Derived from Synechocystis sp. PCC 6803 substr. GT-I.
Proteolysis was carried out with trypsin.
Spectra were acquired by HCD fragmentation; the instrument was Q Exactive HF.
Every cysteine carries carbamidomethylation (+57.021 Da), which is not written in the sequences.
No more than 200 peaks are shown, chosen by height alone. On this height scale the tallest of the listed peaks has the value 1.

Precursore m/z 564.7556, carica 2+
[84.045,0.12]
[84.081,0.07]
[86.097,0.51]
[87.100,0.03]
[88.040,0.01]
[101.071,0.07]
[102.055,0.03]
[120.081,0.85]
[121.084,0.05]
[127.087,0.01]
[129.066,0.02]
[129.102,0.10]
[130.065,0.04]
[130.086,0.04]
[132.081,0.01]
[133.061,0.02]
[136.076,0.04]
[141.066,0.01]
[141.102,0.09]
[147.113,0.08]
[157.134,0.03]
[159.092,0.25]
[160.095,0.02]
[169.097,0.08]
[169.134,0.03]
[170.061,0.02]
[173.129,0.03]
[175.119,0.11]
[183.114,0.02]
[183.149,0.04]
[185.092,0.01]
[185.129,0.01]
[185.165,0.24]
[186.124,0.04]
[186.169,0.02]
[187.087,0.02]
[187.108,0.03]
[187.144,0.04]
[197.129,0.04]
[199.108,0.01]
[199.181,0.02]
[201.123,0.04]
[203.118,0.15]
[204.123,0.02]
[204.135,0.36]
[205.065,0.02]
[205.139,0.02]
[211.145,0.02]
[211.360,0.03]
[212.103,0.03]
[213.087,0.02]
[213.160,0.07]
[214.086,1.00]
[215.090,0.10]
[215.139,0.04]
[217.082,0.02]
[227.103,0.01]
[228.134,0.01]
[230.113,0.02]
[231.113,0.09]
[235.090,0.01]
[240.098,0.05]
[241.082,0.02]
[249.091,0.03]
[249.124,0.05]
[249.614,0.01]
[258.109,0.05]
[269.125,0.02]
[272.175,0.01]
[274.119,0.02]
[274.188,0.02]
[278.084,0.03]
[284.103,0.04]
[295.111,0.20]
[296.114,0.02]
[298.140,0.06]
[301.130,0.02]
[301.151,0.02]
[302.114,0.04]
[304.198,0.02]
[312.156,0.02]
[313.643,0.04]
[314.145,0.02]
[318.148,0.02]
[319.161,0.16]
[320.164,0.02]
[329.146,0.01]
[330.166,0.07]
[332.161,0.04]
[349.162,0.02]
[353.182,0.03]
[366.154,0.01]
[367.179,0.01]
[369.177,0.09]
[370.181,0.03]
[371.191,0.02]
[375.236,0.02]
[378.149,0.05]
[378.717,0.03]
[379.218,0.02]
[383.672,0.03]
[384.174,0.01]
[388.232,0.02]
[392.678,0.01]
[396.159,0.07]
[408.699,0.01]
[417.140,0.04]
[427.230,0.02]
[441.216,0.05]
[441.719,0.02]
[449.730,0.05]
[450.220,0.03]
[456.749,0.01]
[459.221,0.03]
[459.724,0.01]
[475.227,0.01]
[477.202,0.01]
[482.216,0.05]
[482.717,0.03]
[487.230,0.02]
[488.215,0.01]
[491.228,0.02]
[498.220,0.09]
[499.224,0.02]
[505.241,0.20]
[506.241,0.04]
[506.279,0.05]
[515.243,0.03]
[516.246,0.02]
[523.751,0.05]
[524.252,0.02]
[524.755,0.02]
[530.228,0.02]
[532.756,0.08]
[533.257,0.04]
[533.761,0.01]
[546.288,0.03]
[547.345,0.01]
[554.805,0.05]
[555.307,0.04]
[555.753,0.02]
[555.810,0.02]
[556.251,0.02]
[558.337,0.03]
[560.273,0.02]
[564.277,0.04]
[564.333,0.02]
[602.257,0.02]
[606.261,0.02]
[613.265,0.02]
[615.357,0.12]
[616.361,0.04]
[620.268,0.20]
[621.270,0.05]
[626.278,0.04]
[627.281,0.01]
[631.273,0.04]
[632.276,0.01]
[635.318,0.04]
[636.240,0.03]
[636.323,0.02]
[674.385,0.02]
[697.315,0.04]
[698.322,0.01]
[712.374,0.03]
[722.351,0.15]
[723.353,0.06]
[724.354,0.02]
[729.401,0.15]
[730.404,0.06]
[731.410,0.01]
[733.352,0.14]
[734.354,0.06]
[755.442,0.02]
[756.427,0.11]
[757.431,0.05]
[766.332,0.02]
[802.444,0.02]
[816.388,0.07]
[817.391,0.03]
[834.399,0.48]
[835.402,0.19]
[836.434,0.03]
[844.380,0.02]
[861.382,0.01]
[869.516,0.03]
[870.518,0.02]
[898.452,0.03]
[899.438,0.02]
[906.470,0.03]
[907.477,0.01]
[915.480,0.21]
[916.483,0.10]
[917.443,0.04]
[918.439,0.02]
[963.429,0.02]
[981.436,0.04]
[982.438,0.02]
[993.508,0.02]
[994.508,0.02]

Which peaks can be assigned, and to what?
y1: 147.113
y2: 204.135
y3: 319.161
y4: 505.241
y5: 620.268
y6: 733.352
y6(2+): 367.179
y7: 834.399
y8: 981.436
b2: 295.111
b3: 396.159
y1-H2O: 129.102
y1-NH3: 130.086
y2-H2O: 186.124
y2-NH3: 187.108
y3-H2O: 301.151
y4-H2O: 487.230
y4-NH3: 488.215
y5-H2O: 602.257
y7-H2O: 816.388
y7-H2O(2+): 408.699
y8-CH4SO: 917.443
y8-H2O: 963.429
y8-H2O(2+): 482.216
b2-CH4SO: 231.113
b3-CH4SO: 332.161
b3-H2O: 378.149
b5-CH4SO: 560.273
b5-H2O: 606.261
b7-CH4SO: 861.382
p-CH4SO(2+): 532.756
p-H2O(2+): 555.753
int. TL-CO: 187.144
int. TL-H2O: 197.129
int. TL: 215.139
int. M[+15.9949]T: 249.091
int. DW-CO: 274.119
int. DW: 302.114
int. TLD-H2O: 312.156
int. TLD: 330.166
int. DWD: 417.140
int. M[+15.9949]TLD: 477.202
int. TLDW: 516.246
int. LDWD: 530.228
imm. K-NH3: 84.081
imm. L/I: 86.097
imm. D: 88.040
imm. F: 120.081
imm. W: 159.092
imm. L/I iso1: 87.100
imm. F iso1: 121.084
imm. W iso1: 160.095
y2 iso1: 205.139
b2 iso1: 296.114
y3 iso1: 320.164
y8-H2O(2+) iso1: 482.717
y4 iso1: 506.241
p-CH4SO(2+) iso1: 533.257
p-CH4SO(2+) iso2: 533.761
p-H2O(2+) iso1: 556.251
y5 iso1: 621.270
y6 iso1: 734.354
y7-H2O iso1: 817.391
y7 iso1: 835.402
y8-CH4SO iso1: 918.439
y8 iso1: 982.438

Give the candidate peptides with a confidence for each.
FM[+15.9949]TLDWDGK [99%]

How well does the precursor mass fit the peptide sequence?
Computed m/z 564.7551, giving +0.8 ppm error.

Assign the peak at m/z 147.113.
The ion observed at m/z 147.113 is y1. It represents the last residue (K), charge 1+.

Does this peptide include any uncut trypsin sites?
No missed cleavages.

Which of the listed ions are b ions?
b2 and b3.